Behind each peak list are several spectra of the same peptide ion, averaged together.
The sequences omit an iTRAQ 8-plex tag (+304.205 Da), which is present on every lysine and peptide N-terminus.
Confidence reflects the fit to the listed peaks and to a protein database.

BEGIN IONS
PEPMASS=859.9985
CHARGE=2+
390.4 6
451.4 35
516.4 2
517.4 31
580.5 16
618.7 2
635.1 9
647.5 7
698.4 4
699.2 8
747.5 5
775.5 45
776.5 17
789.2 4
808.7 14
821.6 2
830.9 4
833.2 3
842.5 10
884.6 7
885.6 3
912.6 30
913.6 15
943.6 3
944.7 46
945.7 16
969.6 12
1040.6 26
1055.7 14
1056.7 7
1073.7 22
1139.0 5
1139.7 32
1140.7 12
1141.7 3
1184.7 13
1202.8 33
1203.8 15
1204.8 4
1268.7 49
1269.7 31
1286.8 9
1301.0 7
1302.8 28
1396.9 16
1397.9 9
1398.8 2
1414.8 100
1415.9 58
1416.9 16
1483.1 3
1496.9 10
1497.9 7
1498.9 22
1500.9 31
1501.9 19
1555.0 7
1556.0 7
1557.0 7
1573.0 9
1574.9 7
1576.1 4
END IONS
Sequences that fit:
  LVEEHGAVEK | 99%
PTMs: only the fixed ones
Monoisotopic mass: 1717.9824 Da
Explained intensity: 54%
Bonds covered: 8 of 9
Protein: Small ribosomal subunit protein cS22 (PSRP2, Q8VYM4)
Position in protein: 95-104
Fragment assignments: a1+ = 390.4, y1+ = 451.4, b2+ = 517.4, y2+ = 580.5, b9++ = 635.1, a4+ = 747.5, b4+ = 775.5, b4+ isotope = 776.5, a5+ = 884.6, b5+ = 912.6, b5+ isotope = 913.6, y6+ = 944.7, y6+ isotope = 945.7, b6+ = 969.6, b7+ = 1040.6, y7-H2O+ = 1055.7, y7+ = 1073.7, b8+ = 1139.7, b8+ isotope = 1140.7, y8-H2O+ = 1184.7, y8+ = 1202.8, y8+ isotope = 1203.8, b9+ = 1268.7, b9+ isotope = 1269.7

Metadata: Sample origin: Arabidopsis thaliana. Frag. method: CID. Expect fragment mass errors of up to 0.5 m/z.